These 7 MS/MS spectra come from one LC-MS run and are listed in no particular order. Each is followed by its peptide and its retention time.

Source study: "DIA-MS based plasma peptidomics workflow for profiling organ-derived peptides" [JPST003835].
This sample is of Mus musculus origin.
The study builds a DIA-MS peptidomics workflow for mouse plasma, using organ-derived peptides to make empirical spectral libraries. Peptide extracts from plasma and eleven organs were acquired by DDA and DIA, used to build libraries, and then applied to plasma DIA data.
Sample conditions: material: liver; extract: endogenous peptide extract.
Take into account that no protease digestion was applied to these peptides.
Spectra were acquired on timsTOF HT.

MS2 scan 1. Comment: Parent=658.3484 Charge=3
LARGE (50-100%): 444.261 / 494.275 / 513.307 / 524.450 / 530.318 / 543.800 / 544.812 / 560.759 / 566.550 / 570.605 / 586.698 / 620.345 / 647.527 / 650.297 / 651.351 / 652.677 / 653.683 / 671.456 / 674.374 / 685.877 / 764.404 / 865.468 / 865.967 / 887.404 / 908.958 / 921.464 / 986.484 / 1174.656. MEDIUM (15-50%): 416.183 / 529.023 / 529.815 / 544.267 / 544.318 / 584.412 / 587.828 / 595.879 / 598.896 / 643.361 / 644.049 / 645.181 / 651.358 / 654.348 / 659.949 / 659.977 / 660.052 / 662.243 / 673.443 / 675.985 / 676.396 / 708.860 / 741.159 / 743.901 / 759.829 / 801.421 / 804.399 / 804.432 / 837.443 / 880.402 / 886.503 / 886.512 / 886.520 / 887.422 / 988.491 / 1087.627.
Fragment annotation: 887.422 -> y8, 986.484 -> y9 +V, 651.351 -> y12 2+ +TIT, 865.468 -> y16 2+, 416.183 -> b4, 544.267 -> b5 +K, 886.503 -> b8 +KTI, 494.275 -> b9 2+ +T, 651.358 -> b12 2+ +VSQ, 708.860 -> b13 2+ +D, 654.348 -> b6-H2O, 652.677 -> parent-NH3 3+, 865.967 -> y16 2+ iso1
Best candidate: DKGDKKTITVSQDEGVRP
Estimated probability: 0.99
Next best: none found
RT: 10.9 min

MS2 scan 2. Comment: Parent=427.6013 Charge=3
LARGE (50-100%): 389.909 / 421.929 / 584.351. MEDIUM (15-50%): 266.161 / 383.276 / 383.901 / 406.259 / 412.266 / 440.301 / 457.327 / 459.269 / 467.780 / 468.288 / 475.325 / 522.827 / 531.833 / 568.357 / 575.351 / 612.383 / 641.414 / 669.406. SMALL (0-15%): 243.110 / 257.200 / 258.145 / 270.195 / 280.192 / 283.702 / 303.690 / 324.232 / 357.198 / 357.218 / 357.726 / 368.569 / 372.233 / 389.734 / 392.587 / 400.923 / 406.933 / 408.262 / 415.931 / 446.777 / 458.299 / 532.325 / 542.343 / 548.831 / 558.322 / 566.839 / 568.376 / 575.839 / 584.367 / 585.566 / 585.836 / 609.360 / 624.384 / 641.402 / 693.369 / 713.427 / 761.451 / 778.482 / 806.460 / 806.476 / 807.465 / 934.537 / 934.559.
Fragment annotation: 475.325 -> y4, 612.383 -> y5 +H, 713.427 -> y6 +T, 357.218 -> y6 2+, 270.195 -> b2 +RI, 383.276 -> b3 +L, 440.301 -> b4 +G, 568.357 -> b5 +Q, 669.406 -> b6 +T, 806.460 -> b7 +H, 934.559 -> b8 +K, 467.780 -> b8 2+, 531.833 -> b9 2+ +K, 575.351 -> b10 2+ +S, 458.299 -> y4-NH3, 459.269 -> b8-NH3 2+, 522.827 -> b9-H2O 2+, 566.839 -> b10-NH3 2+, 641.414 -> a6, 421.929 -> parent-NH3 3+, 257.200 -> int KK, 266.161 -> int HK
Best candidate: RILGQTHKKSL
Estimated probability: 0.99
Next best: none found
RT: 5.8 min

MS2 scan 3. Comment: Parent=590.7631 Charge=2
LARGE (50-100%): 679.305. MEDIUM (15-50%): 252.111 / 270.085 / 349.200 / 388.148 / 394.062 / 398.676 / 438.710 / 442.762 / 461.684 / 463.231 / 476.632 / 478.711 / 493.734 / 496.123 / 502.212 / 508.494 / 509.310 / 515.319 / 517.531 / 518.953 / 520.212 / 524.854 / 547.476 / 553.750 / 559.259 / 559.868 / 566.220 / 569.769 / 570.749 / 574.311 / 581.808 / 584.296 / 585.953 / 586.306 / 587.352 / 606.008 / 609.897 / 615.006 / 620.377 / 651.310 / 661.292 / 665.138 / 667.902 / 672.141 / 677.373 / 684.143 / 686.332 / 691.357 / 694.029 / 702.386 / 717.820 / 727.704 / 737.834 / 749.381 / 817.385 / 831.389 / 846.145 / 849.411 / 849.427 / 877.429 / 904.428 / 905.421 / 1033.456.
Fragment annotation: 502.212 -> y4, 849.411 -> y7 +PHL, 566.220 -> b5, 679.305 -> b6 +L, 904.428 -> b8 +PQ, 1033.456 -> b9 +E, 831.389 -> y7-H2O, 661.292 -> b6-H2O, 651.310 -> a6
Best candidate: SEDPHLPQEE
Estimated probability: 0.99
Next best: none found
RT: 12.6 min

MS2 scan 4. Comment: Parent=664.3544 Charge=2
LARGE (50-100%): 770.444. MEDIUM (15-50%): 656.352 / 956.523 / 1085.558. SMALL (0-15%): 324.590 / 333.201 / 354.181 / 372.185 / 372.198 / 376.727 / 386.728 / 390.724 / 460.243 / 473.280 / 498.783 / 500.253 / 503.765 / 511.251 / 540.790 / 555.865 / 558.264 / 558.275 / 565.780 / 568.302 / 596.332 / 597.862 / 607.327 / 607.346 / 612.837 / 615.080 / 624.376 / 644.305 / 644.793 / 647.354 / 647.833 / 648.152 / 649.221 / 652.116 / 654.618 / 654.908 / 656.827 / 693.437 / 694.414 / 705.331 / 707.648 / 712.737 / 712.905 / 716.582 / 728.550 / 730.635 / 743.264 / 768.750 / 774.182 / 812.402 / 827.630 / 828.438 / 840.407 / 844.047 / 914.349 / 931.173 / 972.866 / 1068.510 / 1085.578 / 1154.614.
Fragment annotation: 770.444 -> y7, 956.523 -> y8 +W, 1085.558 -> y9 +E, 607.327 -> y10 2+ +K, 372.185 -> b3 +NKE, 558.264 -> b4 +W, 840.407 -> b7 +PAN, 1068.510 -> b9 +LD, 656.352 -> y6-NH3, 354.181 -> b3-H2O, 812.402 -> a7, 511.251 -> int PANLD
Best candidate: NKEWPANLDLK
Estimated probability: 0.99
Next best: none found
RT: 24.6 min

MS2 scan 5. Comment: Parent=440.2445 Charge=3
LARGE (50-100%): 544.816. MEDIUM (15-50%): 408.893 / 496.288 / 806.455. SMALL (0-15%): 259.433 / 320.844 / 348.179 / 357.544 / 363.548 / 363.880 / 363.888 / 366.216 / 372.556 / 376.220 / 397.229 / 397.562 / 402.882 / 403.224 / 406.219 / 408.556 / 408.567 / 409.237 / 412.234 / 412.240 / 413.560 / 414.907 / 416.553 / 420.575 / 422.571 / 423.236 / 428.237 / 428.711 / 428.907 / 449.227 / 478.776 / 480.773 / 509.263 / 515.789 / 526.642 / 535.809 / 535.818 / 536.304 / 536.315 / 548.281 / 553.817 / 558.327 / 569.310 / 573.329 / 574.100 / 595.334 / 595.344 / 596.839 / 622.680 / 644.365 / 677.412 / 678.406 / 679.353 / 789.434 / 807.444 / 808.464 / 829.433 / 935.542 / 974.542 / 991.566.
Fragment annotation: 677.412 -> y5, 806.455 -> y6 +E, 991.566 -> y8 +GK, 496.288 -> y8 2+, 544.816 -> y9 2+ +P, 363.548 -> y9 3+, 595.334 -> y10 2+ +T, 397.229 -> y10 3+, 789.434 -> y6-NH3, 974.542 -> y8-NH3, 535.809 -> y9-H2O 2+, 536.304 -> y9-NH3 2+, 363.880 -> y9 3+ iso1, 397.562 -> y10 3+ iso1
Best candidate: [+42.0106]-STPGKENFRLK
Estimated probability: 0.99
Next best: none found
RT: 14.0 min

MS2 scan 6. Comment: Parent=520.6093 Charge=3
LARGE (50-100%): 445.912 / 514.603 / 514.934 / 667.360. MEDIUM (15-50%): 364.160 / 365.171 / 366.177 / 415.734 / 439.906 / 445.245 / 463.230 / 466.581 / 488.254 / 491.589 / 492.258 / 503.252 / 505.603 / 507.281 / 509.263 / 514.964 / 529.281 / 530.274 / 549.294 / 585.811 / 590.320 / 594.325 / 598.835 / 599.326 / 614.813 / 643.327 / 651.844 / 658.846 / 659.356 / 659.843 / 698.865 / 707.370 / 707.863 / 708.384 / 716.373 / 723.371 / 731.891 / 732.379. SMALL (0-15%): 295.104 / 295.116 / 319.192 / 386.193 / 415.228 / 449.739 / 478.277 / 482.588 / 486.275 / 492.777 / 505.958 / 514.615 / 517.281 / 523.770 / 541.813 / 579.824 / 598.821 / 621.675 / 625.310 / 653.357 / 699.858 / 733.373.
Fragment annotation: 503.252 -> y5, 549.294 -> y10 2+, 598.835 -> y11 2+ +V, 667.360 -> y12 2+ +H, 445.245 -> y12 3+, 488.254 -> y13 3+ +E, 364.160 -> b3 +PEH, 463.230 -> b4 +V, 733.373 -> b6 +NR, 529.281 -> b9 2+ +PIN, 614.813 -> b11 2+ +GN, 643.327 -> b12 2+ +G, 707.370 -> b13 2+ +K, 590.320 -> y11-NH3 2+, 658.846 -> y12-NH3 2+, 723.371 -> y13-NH3 2+, 698.865 -> b13-NH3 2+, 514.603 -> parent-H2O 3+, 514.934 -> parent-NH3 3+, 366.177 -> int EHV, 507.281 -> int HVNR
Best candidate: PEHVNRPINGNGKQ
Estimated probability: 0.99
Next best: none found
RT: 5.8 min

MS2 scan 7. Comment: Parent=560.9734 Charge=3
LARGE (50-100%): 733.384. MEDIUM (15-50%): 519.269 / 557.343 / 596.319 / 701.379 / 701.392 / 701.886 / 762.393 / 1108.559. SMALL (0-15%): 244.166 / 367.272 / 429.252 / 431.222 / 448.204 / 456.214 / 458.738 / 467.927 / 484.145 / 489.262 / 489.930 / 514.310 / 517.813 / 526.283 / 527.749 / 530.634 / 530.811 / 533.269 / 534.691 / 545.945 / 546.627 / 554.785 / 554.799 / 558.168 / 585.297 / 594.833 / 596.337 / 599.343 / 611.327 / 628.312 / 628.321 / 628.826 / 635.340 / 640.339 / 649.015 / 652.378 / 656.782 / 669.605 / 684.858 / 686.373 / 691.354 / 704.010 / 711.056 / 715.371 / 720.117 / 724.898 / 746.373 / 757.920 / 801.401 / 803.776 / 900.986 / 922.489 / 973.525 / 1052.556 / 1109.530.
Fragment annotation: 244.166 -> y2 +PK, 691.354 -> y5 +FWN, 762.393 -> y6 +A, 519.269 -> y8 2+ +KM[+15.9949], 1108.559 -> y9 +A, 554.785 -> y9 2+, 628.321 -> y10 2+ +F, 684.858 -> y11 2+ +I, 733.384 -> y12 2+ +P, 489.262 -> y12 3+, 596.319 -> y10-CH4SO 2+, 701.392 -> y12-CH4SO 2+, 973.525 -> b9-NH3, 429.252 -> int PIFA, 557.343 -> int PIFAK, 628.826 -> y10 2+ iso1
Best candidate: SKPIFAKM[+15.9949]AFWNPK
Estimated probability: 0.99
Next best: none found
RT: 24.4 min